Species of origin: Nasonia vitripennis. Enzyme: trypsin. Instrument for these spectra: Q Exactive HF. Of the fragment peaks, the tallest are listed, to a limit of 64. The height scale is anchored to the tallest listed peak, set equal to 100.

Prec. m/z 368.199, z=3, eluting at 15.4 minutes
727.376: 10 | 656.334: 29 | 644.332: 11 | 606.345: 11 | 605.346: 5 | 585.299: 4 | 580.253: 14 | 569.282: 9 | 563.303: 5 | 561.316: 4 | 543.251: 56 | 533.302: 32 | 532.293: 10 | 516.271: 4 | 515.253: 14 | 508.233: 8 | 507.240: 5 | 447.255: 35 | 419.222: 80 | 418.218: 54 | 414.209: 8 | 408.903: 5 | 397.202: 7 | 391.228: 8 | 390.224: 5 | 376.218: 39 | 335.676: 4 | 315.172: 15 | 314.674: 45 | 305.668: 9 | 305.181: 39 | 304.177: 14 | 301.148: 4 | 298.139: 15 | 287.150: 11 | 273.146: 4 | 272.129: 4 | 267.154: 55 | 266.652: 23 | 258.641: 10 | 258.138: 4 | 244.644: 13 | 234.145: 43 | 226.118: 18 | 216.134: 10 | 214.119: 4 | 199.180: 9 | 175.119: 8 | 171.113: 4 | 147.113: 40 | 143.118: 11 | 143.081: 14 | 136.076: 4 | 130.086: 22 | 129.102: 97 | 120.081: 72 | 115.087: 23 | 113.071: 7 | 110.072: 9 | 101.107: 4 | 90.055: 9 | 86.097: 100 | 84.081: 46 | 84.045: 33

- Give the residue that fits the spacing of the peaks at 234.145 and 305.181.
  Difference 71.036, in line with alanine (A) (residue mass 71.037).

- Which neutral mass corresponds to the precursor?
  Mass (neutral) 1101.575 Da, computed as (m/z − 1.00728) × 3.

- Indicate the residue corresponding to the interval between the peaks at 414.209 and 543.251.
  The two peaks differ by 129.042; this matches glutamate (E), residue mass 129.043.

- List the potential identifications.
  AARDELAAASK (prob. 0.99)

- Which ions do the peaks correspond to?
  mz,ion
86.097,imm L/I
129.102,y_1-H2O
543.251,b_5
84.081,imm K-NH3
234.145,y_2
147.113,y_1
376.218,y_4
305.181,y_3
447.255,y_5
84.045,imm E-H2O
656.334,b_6
115.087,a_2
130.086,y_1-NH3
515.253,a_5
143.081,b_2
216.134,y_2-H2O
727.376,b_7
414.209,b_4
516.271,y_10^2
214.119,int(AAA)
101.107,imm K
301.148,int(AAAS)
272.129,b_5^2

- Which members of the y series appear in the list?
  y1, y2, y3, y4, y5 and y10.

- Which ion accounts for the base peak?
  Ion: imm L/I. m/z: 86.097. Corresponds to the immonium ion of leucine or isoleucine.

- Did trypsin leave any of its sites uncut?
  1 missed: after R3.

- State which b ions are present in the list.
  b2, b4, b5, b6 and b7.